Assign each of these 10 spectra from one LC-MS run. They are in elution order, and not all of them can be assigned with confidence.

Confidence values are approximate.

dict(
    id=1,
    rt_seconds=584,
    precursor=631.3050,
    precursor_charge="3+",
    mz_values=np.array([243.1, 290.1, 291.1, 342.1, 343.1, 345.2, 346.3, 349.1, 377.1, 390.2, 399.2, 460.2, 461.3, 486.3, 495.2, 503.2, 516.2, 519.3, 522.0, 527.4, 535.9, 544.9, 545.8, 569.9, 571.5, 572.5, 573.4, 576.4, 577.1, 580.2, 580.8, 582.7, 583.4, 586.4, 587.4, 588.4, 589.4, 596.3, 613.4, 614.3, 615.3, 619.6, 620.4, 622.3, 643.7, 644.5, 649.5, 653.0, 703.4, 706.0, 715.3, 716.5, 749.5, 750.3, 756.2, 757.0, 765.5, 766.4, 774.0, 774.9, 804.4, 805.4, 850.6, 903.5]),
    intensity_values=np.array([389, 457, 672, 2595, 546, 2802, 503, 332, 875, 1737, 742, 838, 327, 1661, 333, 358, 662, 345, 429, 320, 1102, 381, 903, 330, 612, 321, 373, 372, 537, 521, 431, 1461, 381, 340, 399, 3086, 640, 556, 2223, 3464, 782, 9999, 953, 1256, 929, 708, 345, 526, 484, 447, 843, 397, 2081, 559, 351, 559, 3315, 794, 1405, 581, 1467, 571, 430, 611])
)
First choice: EGAHSNHQQVTDKN[+0.9840]GIR 95%
Peaks accounted for: 345.2 (y3), 377.1 (b4-H2O), 460.2 (y4), 461.3 (y4 iso1), 486.3 (b9-H2O²⁺), 495.2 (b9²⁺), 535.9 (b10-H2O²⁺ or b15³⁺), 545.8 (y14³⁺), 588.4 (y5), 589.4 (y5 iso1), 596.3 (b6), 643.7 (b12-H2O²⁺), 703.4 (y6), 706.0 (y12²⁺), 715.3 (b7-H2O), 716.5 (b7-H2O iso1), 749.5 (y13²⁺), 765.5 (b14-H2O²⁺), 804.4 (y7), 805.4 (y7 iso1), 903.5 (y8)

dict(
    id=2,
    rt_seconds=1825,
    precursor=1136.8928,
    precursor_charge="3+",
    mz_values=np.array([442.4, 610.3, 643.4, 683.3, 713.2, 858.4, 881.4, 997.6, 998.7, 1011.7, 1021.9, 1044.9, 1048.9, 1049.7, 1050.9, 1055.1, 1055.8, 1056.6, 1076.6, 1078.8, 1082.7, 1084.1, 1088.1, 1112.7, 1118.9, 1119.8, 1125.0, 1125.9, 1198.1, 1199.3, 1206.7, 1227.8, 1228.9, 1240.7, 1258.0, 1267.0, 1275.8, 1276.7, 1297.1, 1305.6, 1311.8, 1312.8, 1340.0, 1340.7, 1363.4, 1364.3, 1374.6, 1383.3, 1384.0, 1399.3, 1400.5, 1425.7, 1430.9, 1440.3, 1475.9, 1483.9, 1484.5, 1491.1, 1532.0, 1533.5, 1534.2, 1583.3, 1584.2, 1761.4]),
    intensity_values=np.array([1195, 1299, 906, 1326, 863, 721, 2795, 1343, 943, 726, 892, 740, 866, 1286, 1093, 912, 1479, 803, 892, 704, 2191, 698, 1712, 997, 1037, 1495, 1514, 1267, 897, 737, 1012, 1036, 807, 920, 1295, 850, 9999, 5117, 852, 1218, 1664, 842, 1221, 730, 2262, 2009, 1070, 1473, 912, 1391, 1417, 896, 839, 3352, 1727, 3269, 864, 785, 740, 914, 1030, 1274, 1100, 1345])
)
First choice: NQTADLSKPGSAESWSWHNAKDAQDQIPVVK with an M+1 precursor 99%
Peaks accounted for: 442.4 (y4), 643.4 (b6), 683.3 (y6), 858.4 (b8), 997.6 (y9), 998.7 (y9 iso1), 1011.7 (y17²⁺), 1055.1 (y18²⁺ or b29³⁺), 1088.1 (b30³⁺), 1112.7 (y10), 1119.8 (y19²⁺), 1240.7 (y11), 1275.8 (y23²⁺), 1305.6 (b24²⁺), 1311.8 (y12), 1312.8 (y12 iso1), 1340.0 (y24²⁺), 1363.4 (b25²⁺), 1383.3 (y25²⁺), 1425.7 (y13), 1430.9 (y26-H2O²⁺), 1483.9 (b27²⁺), 1583.3 (y29²⁺)

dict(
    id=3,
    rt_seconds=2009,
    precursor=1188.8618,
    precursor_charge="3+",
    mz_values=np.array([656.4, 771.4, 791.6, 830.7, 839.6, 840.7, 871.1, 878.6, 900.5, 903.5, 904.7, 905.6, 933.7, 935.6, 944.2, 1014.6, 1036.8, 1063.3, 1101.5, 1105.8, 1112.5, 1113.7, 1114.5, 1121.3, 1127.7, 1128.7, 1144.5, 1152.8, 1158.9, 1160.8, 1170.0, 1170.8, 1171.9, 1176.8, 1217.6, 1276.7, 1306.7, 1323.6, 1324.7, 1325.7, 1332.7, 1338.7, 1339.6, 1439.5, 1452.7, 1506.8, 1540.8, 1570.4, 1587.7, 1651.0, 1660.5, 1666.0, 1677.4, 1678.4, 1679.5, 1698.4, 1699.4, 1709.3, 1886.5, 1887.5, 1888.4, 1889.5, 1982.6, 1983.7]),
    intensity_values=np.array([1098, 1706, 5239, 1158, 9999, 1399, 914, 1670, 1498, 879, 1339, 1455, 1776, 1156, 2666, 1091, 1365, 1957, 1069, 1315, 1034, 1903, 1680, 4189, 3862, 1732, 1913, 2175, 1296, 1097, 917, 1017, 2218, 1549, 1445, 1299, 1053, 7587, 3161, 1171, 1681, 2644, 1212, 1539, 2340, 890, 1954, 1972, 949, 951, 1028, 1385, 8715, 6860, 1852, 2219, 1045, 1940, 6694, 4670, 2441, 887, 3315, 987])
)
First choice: YVSSDGTEKEEITMQGMPQEPVNIEDGDSYSK with an M+1 precursor 99%
Peaks accounted for: 656.4 (y6), 771.4 (y7), 839.6 (y15²⁺ or b8), 878.6 (b16²⁺), 900.5 (y8), 933.7 (y17²⁺), 944.2 (b17²⁺), 1063.3 (y19²⁺), 1101.5 (y30³⁺), 1113.7 (y20²⁺), 1121.3 (b20²⁺), 1127.7 (y10), 1128.7 (y10 iso1), 1170.0 (y21²⁺ or b21²⁺), 1306.7 (y12-NH3), 1323.6 (y12), 1324.7 (y12 iso1), 1332.7 (b24²⁺), 1338.7 (b12), 1339.6 (b12 iso1), 1439.5 (b13), 1452.7 (y13), 1506.8 (y27²⁺), 1540.8 (b28²⁺), 1666.0 (b30²⁺), 1709.3 (b31²⁺)

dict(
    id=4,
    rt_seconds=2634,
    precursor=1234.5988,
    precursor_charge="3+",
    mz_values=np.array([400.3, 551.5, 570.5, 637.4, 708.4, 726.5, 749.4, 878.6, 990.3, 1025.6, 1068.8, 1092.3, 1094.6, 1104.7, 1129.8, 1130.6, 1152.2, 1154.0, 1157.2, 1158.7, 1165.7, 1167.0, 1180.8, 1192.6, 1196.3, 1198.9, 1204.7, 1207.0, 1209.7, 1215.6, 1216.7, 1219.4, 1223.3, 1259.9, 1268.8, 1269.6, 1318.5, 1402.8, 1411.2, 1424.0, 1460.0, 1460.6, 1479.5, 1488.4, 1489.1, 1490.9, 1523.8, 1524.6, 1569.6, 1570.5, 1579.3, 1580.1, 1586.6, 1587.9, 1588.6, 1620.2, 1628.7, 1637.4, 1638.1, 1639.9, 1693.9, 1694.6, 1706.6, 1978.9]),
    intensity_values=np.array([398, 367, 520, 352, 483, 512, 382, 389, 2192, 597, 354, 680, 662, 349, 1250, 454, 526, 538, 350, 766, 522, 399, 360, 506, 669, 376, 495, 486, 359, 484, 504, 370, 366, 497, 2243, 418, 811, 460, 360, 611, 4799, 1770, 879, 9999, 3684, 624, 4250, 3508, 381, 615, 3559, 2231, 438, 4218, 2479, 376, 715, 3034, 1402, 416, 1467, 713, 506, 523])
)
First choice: AGSVLVQAGPWVGYEQANC[+57.0215]KGEQFVFEKGEYPR with an M+1 precursor 90%
Peaks accounted for: 400.3 (a5), 637.4 (b7-H2O), 708.4 (b8-H2O), 726.5 (b8), 749.4 (y6), 878.6 (y7), 1025.6 (y8), 1129.8 (y29³⁺), 1158.7 (y19²⁺), 1165.7 (b12), 1215.6 (b23²⁺), 1268.8 (y21²⁺), 1318.5 (y22²⁺), 1411.2 (y23²⁺), 1460.0 (y24²⁺), 1479.5 (y25-H2O²⁺ or y25-NH3²⁺), 1488.4 (y25²⁺), 1523.8 (y26²⁺), 1587.9 (y27²⁺), 1637.4 (y28²⁺), 1693.9 (y29²⁺)

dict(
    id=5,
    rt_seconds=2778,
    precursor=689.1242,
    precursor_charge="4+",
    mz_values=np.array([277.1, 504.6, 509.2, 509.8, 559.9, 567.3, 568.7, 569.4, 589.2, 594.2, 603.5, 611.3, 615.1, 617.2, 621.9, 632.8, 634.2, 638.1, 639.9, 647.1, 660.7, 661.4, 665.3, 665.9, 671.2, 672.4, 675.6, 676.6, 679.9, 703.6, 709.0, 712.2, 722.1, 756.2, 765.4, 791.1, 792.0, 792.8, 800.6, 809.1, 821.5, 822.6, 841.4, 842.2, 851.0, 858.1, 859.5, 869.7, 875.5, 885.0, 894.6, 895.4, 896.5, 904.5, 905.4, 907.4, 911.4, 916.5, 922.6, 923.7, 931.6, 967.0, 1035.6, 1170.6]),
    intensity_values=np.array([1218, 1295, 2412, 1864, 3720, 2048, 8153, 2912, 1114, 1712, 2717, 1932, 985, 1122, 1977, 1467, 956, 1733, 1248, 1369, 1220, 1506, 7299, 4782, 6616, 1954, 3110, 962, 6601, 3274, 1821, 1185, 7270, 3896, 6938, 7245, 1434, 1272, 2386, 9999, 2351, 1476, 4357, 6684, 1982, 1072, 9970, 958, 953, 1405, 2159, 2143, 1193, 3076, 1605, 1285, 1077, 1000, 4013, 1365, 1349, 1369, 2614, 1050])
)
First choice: IPADVDPLTITSSLSSDGVLTVNGPRK with an M+1 precursor 90%
Peaks accounted for: 611.3 (b6), 621.9 (y12²⁺), 647.1 (b13-H2O²⁺), 665.3 (y13²⁺), 703.6 (b14-H2O²⁺), 722.1 (y14²⁺), 756.2 (b15²⁺), 765.4 (y15²⁺), 809.1 (y16²⁺), 821.5 (b8), 822.6 (b8 iso1), 859.5 (y17²⁺), 904.5 (b9-H2O), 905.4 (b9-H2O iso1), 922.6 (b9), 923.7 (b9 iso1), 967.0 (y19²⁺), 1035.6 (b10)

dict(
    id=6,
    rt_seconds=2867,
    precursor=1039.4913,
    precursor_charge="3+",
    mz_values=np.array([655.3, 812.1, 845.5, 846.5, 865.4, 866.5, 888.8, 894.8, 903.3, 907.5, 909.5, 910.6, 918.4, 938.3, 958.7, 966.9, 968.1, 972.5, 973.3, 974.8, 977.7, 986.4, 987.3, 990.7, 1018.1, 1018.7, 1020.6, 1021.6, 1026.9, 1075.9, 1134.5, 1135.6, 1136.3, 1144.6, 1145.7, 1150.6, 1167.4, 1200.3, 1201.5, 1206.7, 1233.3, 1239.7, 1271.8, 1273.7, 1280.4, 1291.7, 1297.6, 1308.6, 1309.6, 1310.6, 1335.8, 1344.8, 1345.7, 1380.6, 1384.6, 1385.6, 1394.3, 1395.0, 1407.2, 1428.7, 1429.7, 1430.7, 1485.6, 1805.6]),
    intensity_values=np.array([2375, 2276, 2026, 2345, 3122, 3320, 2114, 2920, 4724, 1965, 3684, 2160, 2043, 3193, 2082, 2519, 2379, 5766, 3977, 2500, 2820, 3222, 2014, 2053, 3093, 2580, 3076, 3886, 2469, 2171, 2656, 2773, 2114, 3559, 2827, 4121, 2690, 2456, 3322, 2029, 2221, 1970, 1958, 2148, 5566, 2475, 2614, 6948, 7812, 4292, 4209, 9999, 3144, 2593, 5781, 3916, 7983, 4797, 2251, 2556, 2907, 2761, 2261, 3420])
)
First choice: SLKVEC[+57.0215]GAWIGYEHTSFC[+57.0215]GQQFILER with an M+1 precursor 40% / other 60%
Peaks accounted for: 812.1 (y13²⁺), 845.5 (b8), 866.5 (b15²⁺), 938.3 (b24³⁺), 972.5 (y24³⁺ or y8-H2O), 986.4 (y16²⁺), 990.7 (y8), 1136.3 (y18²⁺), 1144.6 (b10), 1145.7 (b10 iso1), 1150.6 (y9), 1200.3 (y20²⁺), 1201.5 (b11), 1280.4 (y21²⁺), 1297.6 (y10), 1344.8 (y22²⁺), 1384.6 (y11), 1385.6 (y11 iso1), 1394.3 (y23²⁺), 1485.6 (y12)

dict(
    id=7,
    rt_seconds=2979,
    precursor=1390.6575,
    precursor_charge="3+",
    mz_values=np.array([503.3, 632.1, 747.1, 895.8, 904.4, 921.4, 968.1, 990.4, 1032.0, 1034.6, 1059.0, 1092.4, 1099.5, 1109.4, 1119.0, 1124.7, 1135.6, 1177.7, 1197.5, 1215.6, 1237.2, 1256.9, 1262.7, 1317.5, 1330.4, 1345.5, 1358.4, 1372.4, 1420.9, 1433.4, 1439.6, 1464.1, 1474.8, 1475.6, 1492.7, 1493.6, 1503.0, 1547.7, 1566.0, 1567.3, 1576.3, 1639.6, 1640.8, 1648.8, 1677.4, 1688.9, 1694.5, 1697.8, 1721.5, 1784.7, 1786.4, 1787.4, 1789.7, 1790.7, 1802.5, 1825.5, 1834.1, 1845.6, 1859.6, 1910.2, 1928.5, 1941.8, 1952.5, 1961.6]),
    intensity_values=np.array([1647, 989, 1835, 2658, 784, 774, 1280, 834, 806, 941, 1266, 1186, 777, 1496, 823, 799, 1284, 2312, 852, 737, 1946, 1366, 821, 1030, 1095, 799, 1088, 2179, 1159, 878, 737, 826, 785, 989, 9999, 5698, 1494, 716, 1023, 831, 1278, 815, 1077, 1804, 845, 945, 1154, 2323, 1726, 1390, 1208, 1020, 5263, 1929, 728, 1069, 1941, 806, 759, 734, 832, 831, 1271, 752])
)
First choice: VTLFEGENFQGC[+57.0215]KFELSDDYPSLPSMGWTSKDVGSLK with an M+1 precursor 45% / VTLFEGENFQ[+0.9840]GC[+57.0215]KFELSDDYPSLPSMGWTSKDVGSLK 35% / VTLFEGEN[+0.9840]FQGC[+57.0215]KFELSDDYPSLPSMGWTSKDVGSLK 5%
Deamidation and a 13C precursor both add about 1 Da.
Peaks accounted for for the leading candidate: 503.3 (y5), 968.1 (y18-H2O²⁺), 1034.6 (y19²⁺), 1092.4 (y20²⁺), 1109.4 (b19²⁺), 1135.6 (y21²⁺), 1177.7 (y11), 1256.9 (y23²⁺), 1475.6 (y14-NH3), 1492.7 (y14), 1493.6 (y14 iso1), 1503.0 (y27²⁺), 1639.6 (b14-H2O), 1640.8 (y29²⁺ or b14-NH3), 1697.8 (y30²⁺), 1789.7 (y17), 1790.7 (y17 iso1), 1834.1 (b32²⁺), 1928.5 (y34²⁺)

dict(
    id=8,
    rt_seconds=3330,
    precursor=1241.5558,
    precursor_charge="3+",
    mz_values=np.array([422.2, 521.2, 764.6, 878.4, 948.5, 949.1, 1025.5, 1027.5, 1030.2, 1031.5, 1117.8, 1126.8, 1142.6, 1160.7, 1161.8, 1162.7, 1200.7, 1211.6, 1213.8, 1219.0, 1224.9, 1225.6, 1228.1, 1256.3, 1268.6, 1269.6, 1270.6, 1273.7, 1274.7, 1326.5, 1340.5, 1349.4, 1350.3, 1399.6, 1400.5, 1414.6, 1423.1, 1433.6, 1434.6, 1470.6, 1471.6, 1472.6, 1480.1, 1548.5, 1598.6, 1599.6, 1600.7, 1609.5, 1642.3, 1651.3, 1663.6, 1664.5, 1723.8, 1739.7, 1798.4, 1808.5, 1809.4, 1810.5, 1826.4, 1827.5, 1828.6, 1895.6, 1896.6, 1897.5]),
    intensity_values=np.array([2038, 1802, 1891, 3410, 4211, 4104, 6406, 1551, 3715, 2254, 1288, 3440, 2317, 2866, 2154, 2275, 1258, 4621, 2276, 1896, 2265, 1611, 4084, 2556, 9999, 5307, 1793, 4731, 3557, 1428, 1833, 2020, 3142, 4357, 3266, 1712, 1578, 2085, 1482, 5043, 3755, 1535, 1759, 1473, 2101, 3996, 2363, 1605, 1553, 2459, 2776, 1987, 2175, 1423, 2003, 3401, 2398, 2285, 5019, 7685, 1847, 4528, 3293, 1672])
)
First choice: ENFIGRQWEIC[+57.0215]DDYPSLQAMGWFNNEVGSMK with an M+1 precursor 65% / EN[+0.9840]FIGRQWEIC[+57.0215]DDYPSLQAMGWFNNEVGSMK 25% / ENFIGRQWEIC[+57.0215]DDYPSLQ[+0.9840]AMGWFNNEVGSMK 5%
Deamidation and a 13C precursor both add about 1 Da.
Peaks accounted for for the leading candidate: 422.2 (y4), 521.2 (y5), 878.4 (y8), 948.5 (y17²⁺), 1025.5 (y9), 1030.2 (y18²⁺), 1031.5 (b8), 1126.8 (b18²⁺), 1142.6 (b9-H2O), 1211.6 (y10), 1224.9 (y21²⁺), 1256.3 (b21²⁺), 1268.6 (y11), 1269.6 (y11 iso1), 1273.7 (b10), 1274.7 (b10 iso1), 1349.4 (b22²⁺), 1399.6 (y12), 1400.5 (y12 iso1), 1423.1 (b23²⁺), 1433.6 (b11), 1434.6 (b11 iso1), 1470.6 (y13), 1471.6 (y13 iso1), 1480.1 (b24²⁺), 1598.6 (y14), 1663.6 (b13), 1664.5 (b13 iso1), 1739.7 (y29²⁺)

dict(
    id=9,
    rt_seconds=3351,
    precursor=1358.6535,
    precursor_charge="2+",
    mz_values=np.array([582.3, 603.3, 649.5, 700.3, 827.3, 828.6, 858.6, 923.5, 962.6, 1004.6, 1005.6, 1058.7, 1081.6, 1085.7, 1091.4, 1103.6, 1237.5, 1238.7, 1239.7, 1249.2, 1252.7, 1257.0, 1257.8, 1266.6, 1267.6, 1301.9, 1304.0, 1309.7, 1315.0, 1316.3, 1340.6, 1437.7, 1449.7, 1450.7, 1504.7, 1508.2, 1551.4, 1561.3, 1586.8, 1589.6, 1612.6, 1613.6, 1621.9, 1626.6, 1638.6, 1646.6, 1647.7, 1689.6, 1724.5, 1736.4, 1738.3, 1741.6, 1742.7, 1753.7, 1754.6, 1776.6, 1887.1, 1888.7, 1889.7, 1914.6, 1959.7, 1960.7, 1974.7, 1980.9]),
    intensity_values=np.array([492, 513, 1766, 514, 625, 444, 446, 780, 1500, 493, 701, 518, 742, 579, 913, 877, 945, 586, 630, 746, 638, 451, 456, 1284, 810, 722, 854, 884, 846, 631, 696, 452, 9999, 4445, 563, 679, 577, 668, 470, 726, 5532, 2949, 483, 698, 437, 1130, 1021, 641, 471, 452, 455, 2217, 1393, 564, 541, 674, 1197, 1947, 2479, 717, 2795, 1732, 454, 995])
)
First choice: VENGAWVAFEYPDFQ[+0.9840]GQQFILEK 70% / VENGAWVAFEYPDFQGQQFILEK with an M+1 precursor 10% / other 20%
Deamidation and a 13C precursor both add about 1 Da.
Peaks accounted for for the leading candidate: 649.5 (y5), 827.3 (b8), 962.6 (y8), 1091.4 (y9), 1103.6 (b10), 1266.6 (b11), 1267.6 (b11 iso1), 1450.7 (y12), 1889.7 (y15)

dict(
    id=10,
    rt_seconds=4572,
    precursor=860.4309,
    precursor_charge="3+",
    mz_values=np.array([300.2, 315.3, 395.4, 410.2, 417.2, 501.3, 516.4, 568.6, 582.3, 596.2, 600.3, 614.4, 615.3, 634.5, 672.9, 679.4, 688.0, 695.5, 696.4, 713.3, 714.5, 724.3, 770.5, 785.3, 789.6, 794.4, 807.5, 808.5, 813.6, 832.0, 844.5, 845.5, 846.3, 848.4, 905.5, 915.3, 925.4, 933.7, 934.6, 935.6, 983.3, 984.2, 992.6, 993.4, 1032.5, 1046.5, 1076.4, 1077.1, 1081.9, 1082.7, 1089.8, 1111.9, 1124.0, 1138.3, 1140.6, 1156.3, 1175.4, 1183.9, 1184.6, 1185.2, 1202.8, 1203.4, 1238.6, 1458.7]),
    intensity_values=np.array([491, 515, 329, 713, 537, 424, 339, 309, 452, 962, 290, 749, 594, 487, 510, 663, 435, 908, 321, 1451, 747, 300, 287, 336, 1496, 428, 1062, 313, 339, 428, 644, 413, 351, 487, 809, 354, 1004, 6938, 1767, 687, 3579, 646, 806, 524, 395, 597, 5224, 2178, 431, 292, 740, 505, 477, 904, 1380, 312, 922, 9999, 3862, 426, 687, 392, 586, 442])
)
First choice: VLSGAWVGFEHAGFQ[+0.9840]GQQYVLER 75% / other 25%
Peaks accounted for: 300.2 (b3), 410.2 (b5-H2O), 417.2 (y3), 516.4 (y4), 596.2 (b6-H2O), 614.4 (b6), 679.4 (y5), 695.5 (b7-H2O), 696.4 (b7-H2O iso1), 713.3 (b7), 770.5 (b8), 789.6 (y6-H2O), 794.4 (b15²⁺), 807.5 (y6), 808.5 (y6 iso1), 832.0 (y14²⁺), 905.5 (y15²⁺), 925.4 (y16-H2O²⁺ or y16-NH3²⁺), 933.7 (y16²⁺), 983.3 (y17²⁺), 992.6 (y8), 993.4 (y8 iso1), 1032.5 (b19²⁺), 1046.5 (b10), 1076.4 (y18²⁺), 1138.3 (b21²⁺), 1140.6 (y20²⁺), 1175.4 (y21-H2O²⁺ or y21-NH3²⁺), 1183.9 (y21²⁺), 1458.7 (b14)

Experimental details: The sample was prepared from Rattus norvegicus. Recorded for this sample: strain: Brown Norway; material: retina. Proteolysis: trypsin. The mass spectrometer was LTQ Orbitrap Velos. Fragment masses are of low resolution, good to about 0.5 m/z.